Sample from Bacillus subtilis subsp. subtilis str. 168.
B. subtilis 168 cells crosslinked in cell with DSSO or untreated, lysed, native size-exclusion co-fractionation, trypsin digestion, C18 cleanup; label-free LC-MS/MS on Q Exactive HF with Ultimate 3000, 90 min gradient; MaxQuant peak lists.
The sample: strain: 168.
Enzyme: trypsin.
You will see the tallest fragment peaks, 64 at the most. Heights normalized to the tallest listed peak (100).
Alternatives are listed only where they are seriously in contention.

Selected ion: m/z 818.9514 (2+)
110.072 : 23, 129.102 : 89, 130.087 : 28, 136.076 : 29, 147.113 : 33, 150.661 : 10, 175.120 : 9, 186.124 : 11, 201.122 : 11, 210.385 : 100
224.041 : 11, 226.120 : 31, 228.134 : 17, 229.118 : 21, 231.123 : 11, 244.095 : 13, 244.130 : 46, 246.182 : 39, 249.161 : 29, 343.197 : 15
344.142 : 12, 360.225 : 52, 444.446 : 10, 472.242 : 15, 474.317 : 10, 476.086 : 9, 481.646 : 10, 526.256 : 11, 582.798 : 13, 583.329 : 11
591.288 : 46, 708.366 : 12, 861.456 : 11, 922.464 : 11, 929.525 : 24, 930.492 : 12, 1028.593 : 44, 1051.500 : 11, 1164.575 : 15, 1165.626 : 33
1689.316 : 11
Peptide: VEDKHVDVEIINVK
How sure: 0.50
Also possible: VEDKHVDVEILNVK - 0.50
Fragment ions for the first candidate: 110.072 -> imm(H); 129.102 -> y1-18; 130.087 -> y1-17; 147.113 -> y1; 201.122 -> a2; 228.134 -> internal IN; 229.118 -> b2; 244.130 -> internal DK; 246.182 -> y2; 343.197 -> y3-17; 344.142 -> b3; 360.225 -> y3; 472.242 -> b4; 526.256 -> b9^2; 582.798 -> b10^2; 583.329 -> y10^2; 591.288 -> b5-18; 708.366 -> b6; 922.464 -> b8; 929.525 -> y8; 1028.593 -> y9; 1051.500 -> b9; 1164.575 -> b10